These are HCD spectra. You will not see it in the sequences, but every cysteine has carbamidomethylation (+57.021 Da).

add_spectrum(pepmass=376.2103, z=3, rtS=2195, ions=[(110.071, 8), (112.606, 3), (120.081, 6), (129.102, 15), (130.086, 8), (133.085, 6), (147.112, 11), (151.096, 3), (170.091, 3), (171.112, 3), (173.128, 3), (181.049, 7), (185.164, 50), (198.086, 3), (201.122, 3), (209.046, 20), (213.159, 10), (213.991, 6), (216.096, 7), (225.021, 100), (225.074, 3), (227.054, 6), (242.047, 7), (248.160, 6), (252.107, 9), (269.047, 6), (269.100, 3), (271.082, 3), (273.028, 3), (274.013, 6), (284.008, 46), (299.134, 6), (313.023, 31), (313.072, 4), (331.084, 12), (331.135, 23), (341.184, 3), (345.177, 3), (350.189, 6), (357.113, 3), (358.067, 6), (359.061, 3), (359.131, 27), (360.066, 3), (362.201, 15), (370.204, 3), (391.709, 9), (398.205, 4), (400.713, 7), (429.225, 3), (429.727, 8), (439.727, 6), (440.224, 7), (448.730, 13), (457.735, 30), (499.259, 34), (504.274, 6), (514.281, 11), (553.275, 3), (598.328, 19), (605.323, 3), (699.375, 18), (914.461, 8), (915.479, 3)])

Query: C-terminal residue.
Lysine, symbol K.

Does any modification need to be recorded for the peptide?
Negative.

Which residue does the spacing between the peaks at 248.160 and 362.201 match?
A difference of 114.041 is observed; it matches asparagine (N), residue mass 114.043.

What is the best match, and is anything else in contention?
{"VLGGTTVHNTK": "99%"}

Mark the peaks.
| m/z | ion |
|---|---|
| 147.112 | y1 |
| 248.160 | y2 |
| 362.201 | y3 |
| 499.259 | y4 |
| 598.328 | y5 |
| 699.375 | y6 |
| 350.189 | y6++ |
| 400.713 | y7++ |
| 429.225 | y8++ |
| 914.461 | y9 |
| 457.735 | y9++ |
| 514.281 | y10++ |
| 213.159 | b2 |
| 129.102 | y1-H2O |
| 130.086 | y1-NH3 |
| 345.177 | y3-NH3 |
| 341.184 | y6-H2O++ |
| 391.709 | y7-H2O++ |
| 448.730 | y9-H2O++ |
| 185.164 | a2 |
| 370.204 | parent-H2O+++ |
| 198.086 | int GGT-H2O |
| 216.096 | int GGT |
| 110.071 | H immonium |

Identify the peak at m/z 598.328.
The ion y5 gives the peak at m/z 598.328; it corresponds to the last 5 residues (VHNTK), charge 1+.